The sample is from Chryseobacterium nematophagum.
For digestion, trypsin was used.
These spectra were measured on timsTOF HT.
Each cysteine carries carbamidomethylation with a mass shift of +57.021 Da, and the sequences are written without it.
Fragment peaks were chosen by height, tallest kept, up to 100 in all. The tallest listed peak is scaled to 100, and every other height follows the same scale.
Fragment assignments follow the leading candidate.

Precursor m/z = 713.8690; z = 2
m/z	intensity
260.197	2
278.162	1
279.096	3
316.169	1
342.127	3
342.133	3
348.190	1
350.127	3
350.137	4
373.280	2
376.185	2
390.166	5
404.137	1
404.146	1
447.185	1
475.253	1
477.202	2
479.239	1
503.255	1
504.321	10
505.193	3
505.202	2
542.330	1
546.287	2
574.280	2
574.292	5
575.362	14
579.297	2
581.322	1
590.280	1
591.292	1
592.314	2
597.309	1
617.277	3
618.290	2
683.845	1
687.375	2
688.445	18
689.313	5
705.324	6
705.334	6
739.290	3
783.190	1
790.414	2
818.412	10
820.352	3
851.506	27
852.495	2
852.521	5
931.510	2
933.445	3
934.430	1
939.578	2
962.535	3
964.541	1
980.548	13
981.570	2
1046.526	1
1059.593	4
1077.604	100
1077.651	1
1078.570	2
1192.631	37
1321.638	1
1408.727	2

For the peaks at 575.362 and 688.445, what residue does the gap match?
The interval measures 113.083 and matches leucine or isoleucine (L/I), residue mass 113.084.

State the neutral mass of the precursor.
1425.723 Da [(m/z − 1.00728) × 2].

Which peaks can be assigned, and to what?
y2+ at 260.197; int YD at 279.096; int IAM at 316.169; int YIA at 348.190; b3+ at 350.137; y3+ at 373.280; int PEY at 390.166; b4+ at 447.185; y4+ at 504.321; int YDPE at 505.193; int PEYIA at 574.292; y5+ at 575.362; y6+ at 688.445; int PEYIAM at 705.324; b6+ at 739.290; y7+ at 851.506; y8-H2O+ at 962.535; y8+ at 980.548; y9-H2O+ at 1059.593; y9+ at 1077.604; y10+ at 1192.631

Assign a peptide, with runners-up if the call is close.
AYDPEYIAMLLK (99%)

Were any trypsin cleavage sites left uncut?
None were missed.

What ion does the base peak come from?
The signal at m/z 1077.604 is annotated y9+: the last 9 residues (PEYIAMLLK), charge 1+.

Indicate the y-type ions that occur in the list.
y2, y3, y4, y5, y6, y7, y8, y9 and y10.

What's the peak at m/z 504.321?
m/z 504.321 corresponds to y4+, i.e. the last 4 residues (MLLK), charge 1+.